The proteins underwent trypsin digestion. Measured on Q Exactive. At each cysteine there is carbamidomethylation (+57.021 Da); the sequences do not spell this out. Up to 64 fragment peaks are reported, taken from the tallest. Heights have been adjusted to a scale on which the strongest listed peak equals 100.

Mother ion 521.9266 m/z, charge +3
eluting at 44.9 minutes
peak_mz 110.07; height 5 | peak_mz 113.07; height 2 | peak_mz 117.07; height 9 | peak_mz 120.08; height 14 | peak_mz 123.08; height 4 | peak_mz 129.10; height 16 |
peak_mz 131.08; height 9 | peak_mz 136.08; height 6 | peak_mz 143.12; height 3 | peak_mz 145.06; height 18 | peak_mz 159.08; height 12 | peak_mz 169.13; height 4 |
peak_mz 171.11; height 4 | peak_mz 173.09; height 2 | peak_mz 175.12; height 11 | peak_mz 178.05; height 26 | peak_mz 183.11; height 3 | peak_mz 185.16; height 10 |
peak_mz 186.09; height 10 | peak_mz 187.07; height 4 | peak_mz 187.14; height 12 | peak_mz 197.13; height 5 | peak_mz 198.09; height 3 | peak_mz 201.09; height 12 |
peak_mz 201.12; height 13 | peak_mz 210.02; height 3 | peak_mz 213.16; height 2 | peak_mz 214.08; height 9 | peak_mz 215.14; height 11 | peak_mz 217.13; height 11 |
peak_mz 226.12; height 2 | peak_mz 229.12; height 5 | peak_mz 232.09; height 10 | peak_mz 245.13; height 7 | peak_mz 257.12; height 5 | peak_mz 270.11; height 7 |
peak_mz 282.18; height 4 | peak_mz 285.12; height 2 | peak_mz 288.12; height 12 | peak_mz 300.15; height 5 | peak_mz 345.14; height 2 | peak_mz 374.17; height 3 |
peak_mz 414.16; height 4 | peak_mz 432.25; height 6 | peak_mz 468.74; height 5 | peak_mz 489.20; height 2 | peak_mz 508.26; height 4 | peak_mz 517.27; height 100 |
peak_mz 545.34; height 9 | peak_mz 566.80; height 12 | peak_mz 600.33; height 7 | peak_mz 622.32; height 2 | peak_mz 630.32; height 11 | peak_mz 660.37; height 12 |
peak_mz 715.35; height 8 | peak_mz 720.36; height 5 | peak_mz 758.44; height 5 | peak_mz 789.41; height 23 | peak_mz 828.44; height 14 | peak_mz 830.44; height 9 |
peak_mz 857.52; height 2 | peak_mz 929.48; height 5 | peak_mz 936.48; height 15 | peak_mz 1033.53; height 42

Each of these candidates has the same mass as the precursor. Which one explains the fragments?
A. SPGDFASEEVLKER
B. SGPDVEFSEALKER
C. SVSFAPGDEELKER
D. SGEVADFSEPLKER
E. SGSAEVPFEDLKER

Pick E, SGSAEVPFEDLKER.

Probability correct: 99%
Assigned peaks: a2 = 117.07 | Imm-F = 120.08 | int. SA-CO = 131.08 | b2 = 145.06 | int. SA = 159.08 | int. VP-CO = 169.13 | int. AE-CO = 173.09 | y1 = 175.12 | int. VP = 197.13 | int. AE = 201.09 | int. EV-CO = 201.12 | b3-H2O = 214.08 | int. PF-CO = 217.13 | int. EV = 229.12 | b3 = 232.09 | int. PF = 245.13 | int. SAE-H2O = 270.11 | b4-H2O = 285.12 | int. SAE = 288.12 | int. AEV = 300.15 | int. GSAE = 345.14 | int. PFE = 374.17 | b5-H2O = 414.16 | y3 = 432.25 | y7++ = 468.74 | int. PFED = 489.20 | y8-H2O++ = 508.26 | y8++ = 517.27 | y4 = 545.34 | y9++ = 566.80 | y10-H2O++ = 622.32 | y5 = 660.37 | y6 = 789.41 | y7 = 936.48 | y8 = 1033.53